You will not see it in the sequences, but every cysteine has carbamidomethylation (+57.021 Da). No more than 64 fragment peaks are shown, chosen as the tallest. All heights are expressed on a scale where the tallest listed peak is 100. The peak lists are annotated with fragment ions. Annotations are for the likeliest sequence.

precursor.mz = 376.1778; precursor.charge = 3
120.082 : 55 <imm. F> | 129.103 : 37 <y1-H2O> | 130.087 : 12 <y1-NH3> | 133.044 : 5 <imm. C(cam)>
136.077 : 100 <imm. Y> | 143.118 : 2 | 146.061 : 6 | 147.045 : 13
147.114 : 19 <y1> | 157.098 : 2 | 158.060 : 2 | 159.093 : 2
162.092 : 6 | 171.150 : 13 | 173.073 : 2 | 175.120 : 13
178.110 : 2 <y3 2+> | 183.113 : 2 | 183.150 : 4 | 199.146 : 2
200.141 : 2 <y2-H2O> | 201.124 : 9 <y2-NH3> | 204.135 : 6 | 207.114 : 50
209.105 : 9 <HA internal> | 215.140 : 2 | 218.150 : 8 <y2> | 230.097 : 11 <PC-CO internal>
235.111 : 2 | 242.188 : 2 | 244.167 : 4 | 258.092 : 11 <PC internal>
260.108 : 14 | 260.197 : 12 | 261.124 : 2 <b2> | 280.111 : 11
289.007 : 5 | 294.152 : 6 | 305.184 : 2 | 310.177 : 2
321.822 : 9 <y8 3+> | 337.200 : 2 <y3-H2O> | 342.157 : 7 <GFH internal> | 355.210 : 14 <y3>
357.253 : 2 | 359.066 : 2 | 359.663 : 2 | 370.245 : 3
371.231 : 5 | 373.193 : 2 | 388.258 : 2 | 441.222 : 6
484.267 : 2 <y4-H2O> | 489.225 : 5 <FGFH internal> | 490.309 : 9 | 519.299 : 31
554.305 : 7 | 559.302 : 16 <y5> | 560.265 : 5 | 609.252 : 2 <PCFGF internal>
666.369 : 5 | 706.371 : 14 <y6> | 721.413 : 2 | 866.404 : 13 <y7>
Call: YPCFGFHAK
Reliability: near certain
Mods: only the fixed ones | Explained intensity: 57% | Bonds covered: 7 of 8 | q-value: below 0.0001 | Source protein: (thale cress) hypothetical protein (At5g44730, A0A178UJ81) | Protein positions: 63-71 | Stretches of unproven order: G5-F6

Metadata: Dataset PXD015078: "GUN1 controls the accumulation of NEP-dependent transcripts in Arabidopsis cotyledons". Biological source: Arabidopsis thaliana. The sample: strain: Col-0; genotype: wild type; material: seedlings (cotyledons); treatment: lincomycin; time: 6 days after sowing; extract: soluble protein fraction. Proteins were cut into peptides with trypsin. Analysis was carried out on Q Exactive.